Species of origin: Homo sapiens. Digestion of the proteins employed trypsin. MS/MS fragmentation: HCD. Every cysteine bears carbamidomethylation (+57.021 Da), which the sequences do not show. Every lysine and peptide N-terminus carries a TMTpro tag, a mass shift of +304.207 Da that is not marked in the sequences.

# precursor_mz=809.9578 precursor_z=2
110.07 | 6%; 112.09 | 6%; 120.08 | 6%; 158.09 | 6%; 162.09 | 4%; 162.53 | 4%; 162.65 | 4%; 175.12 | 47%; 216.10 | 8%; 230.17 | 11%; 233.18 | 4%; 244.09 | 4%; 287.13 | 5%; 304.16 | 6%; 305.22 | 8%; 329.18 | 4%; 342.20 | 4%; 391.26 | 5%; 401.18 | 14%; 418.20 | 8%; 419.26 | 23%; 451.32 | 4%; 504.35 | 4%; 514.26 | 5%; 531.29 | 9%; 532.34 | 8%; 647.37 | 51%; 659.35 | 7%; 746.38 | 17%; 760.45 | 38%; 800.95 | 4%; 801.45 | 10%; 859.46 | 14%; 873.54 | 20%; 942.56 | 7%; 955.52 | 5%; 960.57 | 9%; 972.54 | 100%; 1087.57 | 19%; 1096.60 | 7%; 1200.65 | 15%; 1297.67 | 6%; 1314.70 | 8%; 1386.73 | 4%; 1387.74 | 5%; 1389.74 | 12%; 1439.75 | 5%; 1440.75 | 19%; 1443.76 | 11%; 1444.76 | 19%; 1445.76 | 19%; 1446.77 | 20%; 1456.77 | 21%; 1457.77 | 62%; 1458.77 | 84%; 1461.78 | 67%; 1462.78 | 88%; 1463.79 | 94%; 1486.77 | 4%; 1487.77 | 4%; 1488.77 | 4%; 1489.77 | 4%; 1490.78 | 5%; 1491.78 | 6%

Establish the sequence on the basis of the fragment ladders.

The 2+ precursor ion, m/z 809.9578, has neutral mass 1617.901 Da.

Take water plus a proton (19.018) as the start and read the y series from the C-terminus:
y1 175.12: +156.10 = R
y2 304.16: +129.04 = E
y3 418.20: +114.04 = N
y4 531.29: +113.09 = L/I
y5 659.35: +128.06 = Q
y6 746.38: +87.03 = S
y7 859.46: +113.08 = L/I
y8 972.54: +113.08 = L/I
y9 1087.57: +115.03 = D
y10 1200.65: +113.08 = L/I
Going from the last y ion to the whole peptide (MH+): 418.26 = N with the terminal +304.21

The b series is read from the N-terminus and starts from a proton (1.007):
b1 419.26: +418.25 = N with the terminal +304.21
b2 532.34: +113.08 = L/I
b3 647.37: +115.03 = D
b4 760.45: +113.08 = L/I
b5 873.54: +113.09 = L/I
b6 960.57: +87.03 = S

Matched to NLDLLSQLNER, 1617.901 Da calc. The masses do not tell L from I, so that choice is not read from the ladders.

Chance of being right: 99%
Ion assignments: 175.12: y1+; 304.16: y2+; 418.20: y3+; 531.29: y4+; 659.35: y5+; 746.38: y6+; 859.46: y7+; 972.54: y8+; 1087.57: y9+; 1200.65: y10+; 419.26: b1+; 532.34: b2+; 647.37: b3+; 760.45: b4+; 873.54: b5+; 960.57: b6+; 158.09: y1-NH3+; 287.13: y2-NH3+; 401.18: y3-NH3+; 514.26: y4-NH3+; 955.52: y8-NH3+; 942.56: b6-H2O+; 391.26: a1+; 504.35: a2+; 800.95: prec-H2O++; 801.45: prec-NH3++; 216.10: int. SQ; 244.09: int. NE; 329.18: int. LSQ; 342.20: int. LDL; 112.09: imm. R-NH3; 305.22: whole tag